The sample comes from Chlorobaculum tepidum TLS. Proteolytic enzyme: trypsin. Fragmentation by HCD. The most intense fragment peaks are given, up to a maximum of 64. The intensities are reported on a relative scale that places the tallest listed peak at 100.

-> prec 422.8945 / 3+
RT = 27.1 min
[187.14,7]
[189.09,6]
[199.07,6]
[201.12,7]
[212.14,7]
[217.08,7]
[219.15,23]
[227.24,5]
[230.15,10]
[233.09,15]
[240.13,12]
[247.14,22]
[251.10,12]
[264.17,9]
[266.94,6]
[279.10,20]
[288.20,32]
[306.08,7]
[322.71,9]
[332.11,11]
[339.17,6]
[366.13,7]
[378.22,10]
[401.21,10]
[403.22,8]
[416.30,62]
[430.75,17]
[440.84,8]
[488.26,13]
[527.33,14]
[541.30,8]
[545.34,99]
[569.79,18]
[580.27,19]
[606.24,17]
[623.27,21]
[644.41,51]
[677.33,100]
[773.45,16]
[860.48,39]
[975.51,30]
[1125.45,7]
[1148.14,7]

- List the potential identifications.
  1. KYDSEVEKIR 0.99

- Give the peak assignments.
  y2 288.20, y3 416.30, y4 545.34, y5 644.41, y5 2+ 322.71, y6 773.45, y7 860.48, y7 2+ 430.75, y8 975.51, y8 2+ 488.26, y9 2+ 569.79, b5 623.27, y4-H2O 527.33, y6-H2O 2+ 378.22, b5-NH3 606.24, a2 264.17, int SE-CO 189.09, int SE-H2O 199.07, int SE 217.08, int YD-CO 251.10, int YD 279.10, int DSE 332.11, int YDS 366.13

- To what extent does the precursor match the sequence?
  By calculation the m/z is 422.8945, which means an error of +0.1 ppm.

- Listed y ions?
  y2, y3, y4, y5, y6, y7, y8 and y9.

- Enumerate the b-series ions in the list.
  b5.